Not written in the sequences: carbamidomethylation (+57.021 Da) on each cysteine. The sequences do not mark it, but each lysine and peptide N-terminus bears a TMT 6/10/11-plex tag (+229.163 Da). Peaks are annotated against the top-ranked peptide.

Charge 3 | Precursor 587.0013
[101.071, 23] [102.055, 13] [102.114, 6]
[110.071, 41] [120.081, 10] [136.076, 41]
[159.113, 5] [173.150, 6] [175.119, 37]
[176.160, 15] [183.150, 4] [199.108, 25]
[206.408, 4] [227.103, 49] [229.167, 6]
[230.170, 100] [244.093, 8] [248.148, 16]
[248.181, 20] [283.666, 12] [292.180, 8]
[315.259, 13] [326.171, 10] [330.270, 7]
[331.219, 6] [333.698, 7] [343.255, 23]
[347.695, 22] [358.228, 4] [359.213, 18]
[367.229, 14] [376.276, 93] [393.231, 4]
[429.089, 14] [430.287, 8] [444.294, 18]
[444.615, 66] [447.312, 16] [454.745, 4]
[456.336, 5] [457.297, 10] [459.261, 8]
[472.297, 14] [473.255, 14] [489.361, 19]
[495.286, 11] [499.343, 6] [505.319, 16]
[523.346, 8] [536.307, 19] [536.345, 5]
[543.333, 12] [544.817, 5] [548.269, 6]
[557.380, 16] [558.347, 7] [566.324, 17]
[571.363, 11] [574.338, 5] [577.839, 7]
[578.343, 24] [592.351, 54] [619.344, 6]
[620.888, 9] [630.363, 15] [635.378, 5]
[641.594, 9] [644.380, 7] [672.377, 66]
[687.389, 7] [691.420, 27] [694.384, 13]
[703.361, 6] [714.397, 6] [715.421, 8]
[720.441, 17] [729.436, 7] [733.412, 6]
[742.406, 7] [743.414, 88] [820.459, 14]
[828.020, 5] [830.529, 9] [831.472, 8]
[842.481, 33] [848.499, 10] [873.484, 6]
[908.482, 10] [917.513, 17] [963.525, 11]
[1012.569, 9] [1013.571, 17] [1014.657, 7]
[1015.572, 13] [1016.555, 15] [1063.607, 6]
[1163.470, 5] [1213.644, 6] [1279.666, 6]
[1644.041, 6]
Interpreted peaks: 376.276 y1 +K; 505.319 y2 +E; 592.351 y3 +S; 691.420 y4 +V; 820.459 y5 +E; 917.513 y6 +P; 459.261 y6 2+; 343.255 b1 +L; 472.297 b2 +E; 543.333 b3 +A; 672.377 b4 +E; 743.414 b5 +A; 842.481 b6 +V; 574.338 y3-H2O; 315.259 a1; 644.380 a4; 715.421 a5; 326.171 VPE internal; 102.055 imm(E); 230.170 tag ion
Putative peptide: LEAEAVPEVSEK
ID confidence: 99%
Calculated monoisotopic mass: 1757.9817 Da
Intensity explained: 38%
Bonds covered: 11 of 11
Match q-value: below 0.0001
Protein match: Glutaredoxin-3 (Glrx3, Q9JLZ1)
Observed mass: 1757.982 Da
Order not fixed by the main ion series: none

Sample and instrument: Sample: Rattus norvegicus. Experimental condition: strain: INS-1E; material: cell lysate; medium: Krebs-Ringer bicarbonate HEPES buffer; multiplexed conditions: high glucose 16.7 mM and low glucose 2.5 mM at 5, 30 and 60 min. Proteins were digested with trypsin. MS/MS acquired on LTQ Orbitrap Elite.